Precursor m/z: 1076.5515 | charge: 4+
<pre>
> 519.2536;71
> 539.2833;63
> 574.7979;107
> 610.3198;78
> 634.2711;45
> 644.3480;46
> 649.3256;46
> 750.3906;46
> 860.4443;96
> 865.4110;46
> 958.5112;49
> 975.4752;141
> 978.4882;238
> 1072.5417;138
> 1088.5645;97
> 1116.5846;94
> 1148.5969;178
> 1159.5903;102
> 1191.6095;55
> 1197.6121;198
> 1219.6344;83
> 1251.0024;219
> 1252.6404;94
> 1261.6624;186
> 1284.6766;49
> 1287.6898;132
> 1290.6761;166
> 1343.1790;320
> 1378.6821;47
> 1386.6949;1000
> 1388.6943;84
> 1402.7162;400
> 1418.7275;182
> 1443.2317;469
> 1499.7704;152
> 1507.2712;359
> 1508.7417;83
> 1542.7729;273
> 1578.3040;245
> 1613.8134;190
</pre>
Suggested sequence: LRYTDESLVAAAQLSYQYISDRFLPDKAIDLIDEAGSR, almost certain, 99%
PTMs: none; Formula: C191H300N50O63; Calculated mass: 4302.1808 Da; Precursor mass error: -0.9 ppm; Share of listed intensity explained: 92%; Cleavages seen: 22 of 37; Protein: Chaperone protein ClpC1, chloroplastic (CLPC1, Q9FI56); Species: Arabidopsis thaliana; Order taken from the database: L1-D5, E6-S7, Y18-D21, R22-L24, E34-R38
Peak assignments:
* 519.2536 = y_5
* 634.2711 = y_6
* 860.4443 = y_8
* 975.4752 = y_9
* 1088.5645 = y_10
* 1159.5903 = y_11
* 1287.6898 = y_12
* 644.3480 = y_12^2
* 1402.7162 = y_13
* 1499.7704 = y_14
* 750.3906 = y_14^2
* 958.5112 = y_17^2
* 1197.6121 = y_21^2
* 1261.6624 = y_22^2
* 1343.1790 = y_23^2
* 1386.6949 = y_24^2
* 1443.2317 = y_25^2
* 1507.2712 = y_26^2
* 1542.7729 = y_27^2
* 1578.3040 = y_28^2
* 1613.8134 = y_29^2
* 649.3256 = b_5
* 865.4110 = b_7
* 978.4882 = b_8
* 539.2833 = b_9^2
* 1148.5969 = b_10
* 574.7979 = b_10^2
* 1219.6344 = b_11
* 610.3198 = b_11^2
* 1290.6761 = b_12
* 1418.7275 = b_13
* 1508.7417 = b_26^2
* 1072.5417 = b_28^3
* 1252.6404 = y_22-H2O^2

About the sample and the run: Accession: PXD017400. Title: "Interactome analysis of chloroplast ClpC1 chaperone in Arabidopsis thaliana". In terms of species, the sample is from Arabidopsis thaliana. Experimental condition: material: rosette leaf, StrepTactin affinity eluate. Protein digestion was performed with trypsin. Source instrument: Q Exactive.